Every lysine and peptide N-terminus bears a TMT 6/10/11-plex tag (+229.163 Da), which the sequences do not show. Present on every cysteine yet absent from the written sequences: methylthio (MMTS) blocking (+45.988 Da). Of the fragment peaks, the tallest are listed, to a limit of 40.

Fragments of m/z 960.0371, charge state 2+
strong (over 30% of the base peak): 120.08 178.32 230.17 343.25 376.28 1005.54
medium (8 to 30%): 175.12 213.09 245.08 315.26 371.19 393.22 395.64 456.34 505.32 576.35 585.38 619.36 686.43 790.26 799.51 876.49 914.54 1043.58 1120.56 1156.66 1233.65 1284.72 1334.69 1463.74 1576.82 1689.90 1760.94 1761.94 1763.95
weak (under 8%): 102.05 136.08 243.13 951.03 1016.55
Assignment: LLETIDQ(deam)LQLEFAR
Match confidence: 0.99
PTMs: deamidation on Q7
Calculated mass: 1918.0614 Da
Matched intensity: 69%
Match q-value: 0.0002
Marked peaks: y1 at 175.12; y3 at 393.22; y7 at 876.49; y8 at 1005.54; y9 at 1120.56; y10 at 1233.65; y11 at 1334.69; y12 at 1463.74; y13 at 1576.82; b1 at 343.25; b2 at 456.34; b3 at 585.38; b4 at 686.43; b5 at 799.51; b6 at 914.54; b7 at 1043.58; b8 at 1156.66; b9 at 1284.72; a1 at 315.26; p-H2O++ at 951.03; internal-LE at 243.13; internal-DQ(deam) at 245.08; internal-Q(deam)LQ at 371.19; imm. E at 102.05; imm. F at 120.08; whole tag at 230.17

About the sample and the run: The specimen is from Mus musculus. Recorded for this sample: strain: C57BL/6J; material: quadriceps muscle; extract: TiO2 phosphopeptide enrichment (acetyl-lysine flow-through); sex: female; mixed groups: young, aged, aged + Corylin, pooled reference. The protein sample was treated with trypsin for digestion. The instrument in this experiment was Orbitrap Fusion Lumos.